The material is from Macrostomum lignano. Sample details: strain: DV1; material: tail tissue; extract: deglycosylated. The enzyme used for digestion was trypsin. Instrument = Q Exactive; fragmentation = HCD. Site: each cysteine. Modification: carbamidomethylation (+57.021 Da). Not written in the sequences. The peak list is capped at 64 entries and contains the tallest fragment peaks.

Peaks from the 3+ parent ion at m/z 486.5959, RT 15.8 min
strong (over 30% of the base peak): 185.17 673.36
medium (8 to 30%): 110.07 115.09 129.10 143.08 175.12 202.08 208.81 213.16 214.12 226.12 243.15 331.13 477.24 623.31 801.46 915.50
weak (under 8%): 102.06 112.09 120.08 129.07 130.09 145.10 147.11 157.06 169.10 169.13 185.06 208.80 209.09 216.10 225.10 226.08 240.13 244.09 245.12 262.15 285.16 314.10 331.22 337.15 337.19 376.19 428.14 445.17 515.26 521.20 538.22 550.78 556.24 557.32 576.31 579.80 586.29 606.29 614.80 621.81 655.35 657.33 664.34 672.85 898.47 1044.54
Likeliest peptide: IVSNENKPVTNSR [99%]
Elemental formula: C60H104N20O22
Monoisotopic mass: 1456.7634 Da
Share of listed intensity explained: 62%
Backbone bonds with an ion: 12 of 12
Observed mass: 1456.766 Da
Peak labels: 102.06 imm(E) | 112.09 imm(R-NH3) | 175.12 y1 | 185.17 a2 | 202.08 internal SN | 213.16 b2 | 216.10 internal TN | 226.08 internal NE-H2O | 243.15 internal NK | 244.09 internal NE | 245.12 y2-NH3 | 262.15 y2 | 331.13 internal SNE | 337.19 y6^2+ | 376.19 y3 | 445.17 internal SNEN | 477.24 y4 | 576.31 y5 | 579.80 y10^2+ | 614.80 y11-NH3^2+ | 623.31 y11^2+ | 655.35 y6-H2O | 664.34 y12-NH3^2+ | 672.85 y12^2+ | 673.36 y6 | 801.46 y7 | 898.47 y8-NH3 | 915.50 y8 | 1044.54 y9